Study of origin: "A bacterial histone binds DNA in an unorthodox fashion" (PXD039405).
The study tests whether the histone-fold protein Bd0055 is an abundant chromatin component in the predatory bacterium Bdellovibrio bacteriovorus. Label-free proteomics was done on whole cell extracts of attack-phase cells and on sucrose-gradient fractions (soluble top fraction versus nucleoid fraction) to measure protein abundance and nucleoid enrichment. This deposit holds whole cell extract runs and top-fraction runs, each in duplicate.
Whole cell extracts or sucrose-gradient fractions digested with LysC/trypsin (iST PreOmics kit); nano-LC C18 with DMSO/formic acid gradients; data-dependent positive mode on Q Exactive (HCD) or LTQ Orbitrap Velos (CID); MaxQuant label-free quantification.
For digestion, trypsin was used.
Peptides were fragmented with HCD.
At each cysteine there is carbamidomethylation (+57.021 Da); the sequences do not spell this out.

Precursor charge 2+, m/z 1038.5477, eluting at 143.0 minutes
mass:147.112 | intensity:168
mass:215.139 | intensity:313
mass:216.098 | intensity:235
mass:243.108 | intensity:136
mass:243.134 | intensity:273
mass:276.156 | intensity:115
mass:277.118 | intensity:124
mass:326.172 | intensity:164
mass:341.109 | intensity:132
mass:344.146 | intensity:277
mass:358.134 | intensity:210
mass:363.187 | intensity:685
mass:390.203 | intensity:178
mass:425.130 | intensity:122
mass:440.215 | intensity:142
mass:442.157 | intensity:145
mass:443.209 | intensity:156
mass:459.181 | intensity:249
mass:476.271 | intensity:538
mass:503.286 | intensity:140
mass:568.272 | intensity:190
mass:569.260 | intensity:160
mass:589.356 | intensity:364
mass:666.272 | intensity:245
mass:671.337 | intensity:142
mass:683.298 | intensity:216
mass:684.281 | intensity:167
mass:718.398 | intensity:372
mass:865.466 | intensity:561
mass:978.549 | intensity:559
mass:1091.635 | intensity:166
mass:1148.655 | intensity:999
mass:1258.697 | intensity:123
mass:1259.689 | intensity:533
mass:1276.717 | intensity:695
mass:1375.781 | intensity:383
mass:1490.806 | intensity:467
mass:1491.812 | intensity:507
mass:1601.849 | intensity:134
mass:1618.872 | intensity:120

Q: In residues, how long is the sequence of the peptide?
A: Residue count: 18.

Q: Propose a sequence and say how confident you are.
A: ELTNQDVQGLLFEILSEK (very strong)

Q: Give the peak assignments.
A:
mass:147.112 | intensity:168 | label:y1
mass:215.139 | intensity:313 | label:a2
mass:216.098 | intensity:235 | label:internal-TN
mass:243.108 | intensity:136 | label:internal-NQ
mass:243.134 | intensity:273 | label:b2
mass:276.156 | intensity:115 | label:y2
mass:277.118 | intensity:124 | label:internal-FE
mass:326.172 | intensity:164 | label:b3-H2O
mass:341.109 | intensity:132 | label:none
mass:344.146 | intensity:277 | label:none
mass:358.134 | intensity:210 | label:internal-NQD
mass:363.187 | intensity:685 | label:y3
mass:390.203 | intensity:178 | label:internal-LFE
mass:425.130 | intensity:122 | label:none
mass:440.215 | intensity:142 | label:b4-H2O
mass:442.157 | intensity:145 | label:none
mass:443.209 | intensity:156 | label:none
mass:459.181 | intensity:249 | label:internal-TNQD
mass:476.271 | intensity:538 | label:y4
mass:503.286 | intensity:140 | label:internal-LLFE
mass:568.272 | intensity:190 | label:b5-H2O
mass:569.260 | intensity:160 | label:b5-NH3
mass:589.356 | intensity:364 | label:y5
mass:666.272 | intensity:245 | label:none
mass:671.337 | intensity:142 | label:none
mass:683.298 | intensity:216 | label:b6-H2O
mass:684.281 | intensity:167 | label:b6-NH3
mass:718.398 | intensity:372 | label:y6
mass:865.466 | intensity:561 | label:y7
mass:978.549 | intensity:559 | label:y8
mass:1091.635 | intensity:166 | label:y9
mass:1148.655 | intensity:999 | label:y10
mass:1258.697 | intensity:123 | label:y11-H2O
mass:1259.689 | intensity:533 | label:y11-NH3
mass:1276.717 | intensity:695 | label:y11
mass:1375.781 | intensity:383 | label:y12
mass:1490.806 | intensity:467 | label:y13
mass:1491.812 | intensity:507 | label:y13 13C
mass:1601.849 | intensity:134 | label:y14-NH3
mass:1618.872 | intensity:120 | label:y14